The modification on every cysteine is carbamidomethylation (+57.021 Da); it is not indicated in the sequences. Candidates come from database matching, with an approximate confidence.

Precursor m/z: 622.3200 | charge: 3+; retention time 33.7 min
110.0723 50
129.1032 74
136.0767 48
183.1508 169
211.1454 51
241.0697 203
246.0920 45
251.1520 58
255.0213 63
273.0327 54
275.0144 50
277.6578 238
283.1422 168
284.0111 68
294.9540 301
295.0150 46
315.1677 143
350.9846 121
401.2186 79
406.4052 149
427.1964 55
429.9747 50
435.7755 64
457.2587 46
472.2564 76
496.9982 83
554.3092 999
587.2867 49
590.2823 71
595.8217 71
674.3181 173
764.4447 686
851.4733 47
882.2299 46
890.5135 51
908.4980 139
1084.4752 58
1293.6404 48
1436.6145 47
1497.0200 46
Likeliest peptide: LSNMQTPGQGSPLPGQPR
Match probability: 90%
Alternative assignments: none in contention
Modified residues: none
Precursor mass error: +6.4 ppm
Intensity explained: 58%
Bonds covered: 7 of 17
Protein: CHD1 helical C-terminal domain containing protein 1 (CHCT1, Q86WR6)
Residues: 184-201
Observed mass: 1863.938 Da
Identified fragments: y4 = 457.2587, y5 +P = 554.3092, y5++ = 277.6578, y7 +PL = 764.4447, y8 +S = 851.4733, y9 +G = 908.4980, y12++ +PGQ = 595.8217, b3 +LSN = 315.1677, b11-NH3 = 1084.4752, b13-H2O = 1293.6404, internal PL-CO = 183.1508, internal PL = 211.1454, internal NM = 246.0920, internal PGQ = 283.1422, internal PGQGS = 427.1964

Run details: The sample was sourced from Homo sapiens. Proteins were proteolysed with trypsin. Note that fragmentation was by HCD.